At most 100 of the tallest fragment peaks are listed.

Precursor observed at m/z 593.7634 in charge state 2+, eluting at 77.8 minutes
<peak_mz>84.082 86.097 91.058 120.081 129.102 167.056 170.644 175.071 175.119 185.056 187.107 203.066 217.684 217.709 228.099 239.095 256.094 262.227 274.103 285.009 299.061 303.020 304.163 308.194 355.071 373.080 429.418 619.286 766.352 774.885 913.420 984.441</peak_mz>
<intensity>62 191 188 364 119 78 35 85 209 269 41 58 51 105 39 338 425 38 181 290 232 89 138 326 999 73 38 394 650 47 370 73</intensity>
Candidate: DSAFFWEER - 0.99
Molecular formula: C55H71N13O17; Calculated mass: 1185.5091 Da; Cleavages seen: 6 of 8; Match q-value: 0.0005; Residues the ladder does not order: D1-S2, W6-E7
Peak identities: y1 175.119, y2 304.163, y4 619.286, y5 766.352, y6 913.420, y7 984.441, b2 203.066, b3 274.103, b2-H2O 185.056, b3-H2O 256.094, a2 175.071, imm F 120.081

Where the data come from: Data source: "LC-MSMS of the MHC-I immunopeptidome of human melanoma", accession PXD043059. The sample under study is from Homo sapiens. The sample: extract: MHC class I immunoprecipitated peptides. The peptides were analyzed without enzymatic digestion. For these measurements the instrument was orbitrap.